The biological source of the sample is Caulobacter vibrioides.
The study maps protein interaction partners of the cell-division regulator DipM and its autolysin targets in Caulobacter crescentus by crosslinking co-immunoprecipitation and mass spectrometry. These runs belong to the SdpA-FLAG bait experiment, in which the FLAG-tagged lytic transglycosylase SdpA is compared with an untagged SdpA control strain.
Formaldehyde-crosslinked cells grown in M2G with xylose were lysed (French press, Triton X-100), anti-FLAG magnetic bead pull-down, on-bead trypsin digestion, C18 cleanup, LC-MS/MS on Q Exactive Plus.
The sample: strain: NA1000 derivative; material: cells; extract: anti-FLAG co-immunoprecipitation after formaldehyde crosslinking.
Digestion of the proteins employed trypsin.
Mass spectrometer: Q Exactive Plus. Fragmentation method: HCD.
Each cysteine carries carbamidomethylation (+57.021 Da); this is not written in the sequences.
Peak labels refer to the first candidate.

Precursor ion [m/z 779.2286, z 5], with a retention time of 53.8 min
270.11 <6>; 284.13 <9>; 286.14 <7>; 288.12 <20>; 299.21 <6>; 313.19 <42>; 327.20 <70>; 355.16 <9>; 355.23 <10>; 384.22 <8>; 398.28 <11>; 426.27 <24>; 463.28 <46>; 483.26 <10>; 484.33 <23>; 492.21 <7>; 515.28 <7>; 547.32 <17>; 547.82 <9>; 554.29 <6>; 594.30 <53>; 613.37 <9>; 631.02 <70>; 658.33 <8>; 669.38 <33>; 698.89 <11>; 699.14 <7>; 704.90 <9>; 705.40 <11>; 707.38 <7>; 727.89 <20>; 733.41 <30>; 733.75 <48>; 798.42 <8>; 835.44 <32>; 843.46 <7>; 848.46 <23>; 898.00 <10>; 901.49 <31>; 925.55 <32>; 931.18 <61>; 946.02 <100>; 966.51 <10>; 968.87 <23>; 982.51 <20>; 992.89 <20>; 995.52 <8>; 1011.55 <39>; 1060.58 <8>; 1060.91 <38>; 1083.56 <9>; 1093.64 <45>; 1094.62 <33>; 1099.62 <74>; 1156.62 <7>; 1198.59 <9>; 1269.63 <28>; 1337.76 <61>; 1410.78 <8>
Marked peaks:
ion	m/z
y4	484.33
y5	613.37
y8	925.55
y8^2	463.28
y10	1093.64
y10^2	547.32
y12	1337.76
y12^2	669.38
y13^2	704.90
y18^2	946.02
y18^3	631.02
y21^2	1099.62
y21^3	733.41
y27^3	931.18
y28^3	968.87
y30^3	1011.55
y31^3	1060.58
b4	327.20
b5	426.27
a4	299.21
PGD internal	270.11
VAD internal	286.14
ADT internal	288.12
PSK internal	313.19
PGAE internal	355.16
IAAV internal	355.23
APSK internal	384.22
PGAEK internal	483.26
PGAEKA internal	554.29
PARPGD internal	594.30
y21^3 M+1	733.75
Sequence: AIAAVADTFGALPARPGDPPLPGAEKAPFPAPSKEPVIR
ID confidence: 90%
Monoisotopic mass: 3891.1047 Da
Precursor mass error: +0.5 ppm
Bonds covered: 14 of 38
Source protein: Peptidase, M16 family (CCNA_02721, A0A0H3CCX1)
Protein's organism: Caulobacter vibrioides
Precursor neutral mass: 3891.107 Da